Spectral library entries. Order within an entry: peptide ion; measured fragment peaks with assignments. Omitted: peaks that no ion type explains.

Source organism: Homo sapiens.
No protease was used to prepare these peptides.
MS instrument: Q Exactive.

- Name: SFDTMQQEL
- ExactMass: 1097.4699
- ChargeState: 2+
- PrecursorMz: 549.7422
1) mass: 132.102; int: 89; ann: y1+
2) mass: 207.113; int: 100; ann: a2+
3) mass: 217.081; int: 14; ann: int DT
4) mass: 235.107; int: 48; ann: b2+
5) mass: 240.098; int: 26; ann: int QE-H2O
6) mass: 243.134; int: 71; ann: y2-H2O+
7) mass: 258.108; int: 16; ann: int QE
8) mass: 260.106; int: 14; ann: int MQ
9) mass: 263.103; int: 8; ann: int FD
10) mass: 346.140; int: 6; ann: int FDT-H2O
11) mass: 350.135; int: 22; ann: b3+
12) mass: 364.152; int: 8; ann: int FDT
13) mass: 368.157; int: 7; ann: int QQE-H2O
14) mass: 371.192; int: 25; ann: y3-H2O+
15) mass: 386.166; int: 10; ann: int QQE
16) mass: 389.203; int: 9; ann: y3+
17) mass: 433.171; int: 26; ann: b4-H2O+
18) mass: 451.181; int: 41; ann: b4+
19) mass: 476.181; int: 8; ann: int DTMQ
20) mass: 499.252; int: 11; ann: y4-H2O+
21) mass: 564.211; int: 24; ann: b5-H2O+
22) mass: 582.222; int: 24; ann: b5+
23) mass: 692.274; int: 7; ann: b6-H2O+
24) mass: 710.277; int: 21; ann: b6+
Reliability: 99%

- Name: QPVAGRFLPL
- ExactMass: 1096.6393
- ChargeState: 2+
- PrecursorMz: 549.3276
1) mass: 120.079; int: 15; ann: Imm-F
2) mass: 132.102; int: 8; ann: y1+
3) mass: 208.108; int: 23; ann: b2-H2O+
4) mass: 209.092; int: 7; ann: b2-NH3+
5) mass: 229.155; int: 69; ann: y2+
6) mass: 592.321; int: 14; ann: b6-NH3+
7) mass: 702.433; int: 17; ann: y6+
8) mass: 739.390; int: 29; ann: b7-NH3+
9) mass: 773.467; int: 39; ann: y7+
10) mass: 851.488; int: 17; ann: b8-H2O+
11) mass: 852.472; int: 100; ann: b8-NH3+
12) mass: 869.486; int: 11; ann: b8+
13) mass: 872.534; int: 62; ann: y8+
14) mass: 966.558; int: 15; ann: b9+
15) mass: 969.592; int: 4; ann: y9+
Reliability: 99%

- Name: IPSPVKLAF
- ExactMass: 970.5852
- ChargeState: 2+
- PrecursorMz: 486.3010
1) mass: 120.080; int: 6; ann: Imm-F
2) mass: 157.097; int: 14; ann: int PS-CO
3) mass: 166.086; int: 11; ann: y1+
4) mass: 169.133; int: 3; ann: int PV-CO
5) mass: 183.149; int: 10; ann: a2+
6) mass: 185.092; int: 26; ann: int PS
7) mass: 197.129; int: 3; ann: int PV
8) mass: 211.144; int: 10; ann: b2+
9) mass: 237.123; int: 4; ann: y2+
10) mass: 284.158; int: 2; ann: int SPV
11) mass: 298.176; int: 3; ann: b3+
12) mass: 302.695; int: 2; ann: b6-H2O++
13) mass: 325.223; int: 6; ann: int PVK
14) mass: 372.227; int: 2; ann: y7-H2O++
15) mass: 412.255; int: 4; ann: int SPVK
16) mass: 420.756; int: 4; ann: y8-H2O++
17) mass: 438.306; int: 5; ann: int PVKL
18) mass: 478.300; int: 6; ann: y4+
19) mass: 577.370; int: 4; ann: y5+
20) mass: 604.385; int: 4; ann: b6-H2O+
21) mass: 622.397; int: 7; ann: b6+
22) mass: 674.423; int: 100; ann: y6+
23) mass: 717.463; int: 3; ann: b7-H2O+
24) mass: 761.453; int: 30; ann: y7+
25) mass: 858.506; int: 87; ann: y8+
Reliability: 99%

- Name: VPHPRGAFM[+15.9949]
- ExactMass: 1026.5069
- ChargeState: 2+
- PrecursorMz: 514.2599
1) mass: 166.053; int: 4; ann: y1+
2) mass: 169.134; int: 6; ann: a2+
3) mass: 197.128; int: 5; ann: b2+
4) mass: 207.124; int: 3; ann: int PH-CO
5) mass: 235.119; int: 21; ann: int PH
6) mass: 313.121; int: 2; ann: y2+
7) mass: 316.177; int: 4; ann: b3-H2O+
8) mass: 334.187; int: 10; ann: b3+
9) mass: 347.671; int: 1; ann: y6++
10) mass: 529.287; int: 1; ann: int PRGAF
11) mass: 597.281; int: 2; ann: y5+
12) mass: 630.335; int: 27; ann: y6-CH4SO+
13) mass: 694.333; int: 98; ann: y6+
14) mass: 767.393; int: 35; ann: y7-CH4SO+
15) mass: 831.392; int: 100; ann: y7+
16) mass: 834.470; int: 5; ann: a8+
17) mass: 862.473; int: 3; ann: b8+
18) mass: 864.445; int: 15; ann: y8-CH4SO+
19) mass: 928.445; int: 51; ann: y8+
Reliability: 99%